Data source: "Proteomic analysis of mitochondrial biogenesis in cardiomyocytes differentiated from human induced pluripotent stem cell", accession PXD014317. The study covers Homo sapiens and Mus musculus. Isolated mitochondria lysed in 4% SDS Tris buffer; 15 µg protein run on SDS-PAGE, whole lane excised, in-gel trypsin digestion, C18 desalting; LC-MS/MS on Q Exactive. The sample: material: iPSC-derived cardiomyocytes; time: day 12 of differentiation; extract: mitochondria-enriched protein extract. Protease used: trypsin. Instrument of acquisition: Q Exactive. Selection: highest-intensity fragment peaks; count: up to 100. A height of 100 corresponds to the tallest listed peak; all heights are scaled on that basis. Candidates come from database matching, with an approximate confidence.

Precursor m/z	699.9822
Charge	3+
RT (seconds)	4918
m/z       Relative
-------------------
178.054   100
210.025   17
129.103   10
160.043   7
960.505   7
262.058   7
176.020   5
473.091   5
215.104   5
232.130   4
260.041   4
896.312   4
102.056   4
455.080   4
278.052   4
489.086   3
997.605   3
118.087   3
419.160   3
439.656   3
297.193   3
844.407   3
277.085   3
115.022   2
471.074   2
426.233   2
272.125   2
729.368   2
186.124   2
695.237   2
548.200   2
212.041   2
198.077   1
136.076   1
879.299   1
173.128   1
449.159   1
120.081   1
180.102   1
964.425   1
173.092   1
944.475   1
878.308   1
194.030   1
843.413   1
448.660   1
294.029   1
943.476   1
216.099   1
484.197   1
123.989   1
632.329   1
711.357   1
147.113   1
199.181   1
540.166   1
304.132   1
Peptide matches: {"DGVM[Oxidation]EM[Oxidation]NSIEPAKETTTNV": "high"}
PTMs: oxidation on M4 and oxidation on M6; Elemental formula: C84H140N22O36S2; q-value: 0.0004; Protein's organism: Homo sapiens
Marked peaks: y(1) (118.09), y(2) (232.13), y(9) (960.51), b(3) (272.13), b(4) (419.16), b(5) (548.20), b(6) (695.24), b(8) (896.31), y(2)-NH3 (215.10), y(9)-NH3 (943.48), b(8)-H2O (878.31), b(8)-NH3 (879.30), imm(E) (102.06), y(9)-NH3 iso1 (944.48)